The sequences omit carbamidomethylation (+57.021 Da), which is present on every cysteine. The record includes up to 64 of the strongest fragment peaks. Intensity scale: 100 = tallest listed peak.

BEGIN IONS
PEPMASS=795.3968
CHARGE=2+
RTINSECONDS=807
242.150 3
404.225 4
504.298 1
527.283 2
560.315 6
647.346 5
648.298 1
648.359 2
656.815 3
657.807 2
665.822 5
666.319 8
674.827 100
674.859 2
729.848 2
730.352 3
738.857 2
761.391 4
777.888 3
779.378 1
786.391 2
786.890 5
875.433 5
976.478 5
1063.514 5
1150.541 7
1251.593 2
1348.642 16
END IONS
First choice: LQPTSSTNNSGVQTR
ID confidence: 99%
Theoretical neutral mass: 1588.7805 Da
Order not fixed by the main ion series: G11-V12, Q13-R15
Peak labels:
b2: 242.150
y3: 404.225
b5: 527.283
y5: 560.315
y6: 647.346
y13-H2O^2: 665.822
y13-NH3^2: 666.319
y13^2: 674.827
y14-H2O^2: 729.848
y14-H2O^2 isotope: 730.352
y14^2: 738.857
y7: 761.391
prec-H2O^2: 786.391
prec-NH3^2: 786.890
y8: 875.433
y9: 976.478
y10: 1063.514
y11: 1150.541
y12: 1251.593
y13: 1348.642

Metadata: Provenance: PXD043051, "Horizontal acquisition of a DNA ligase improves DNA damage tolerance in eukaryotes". The sample analysed here came from Adineta vaga. Sample conditions: material: whole animal soluble protein extract. Peptides were generated by digestion with trypsin. Measurements were performed with timsTOF Pro as the instrument.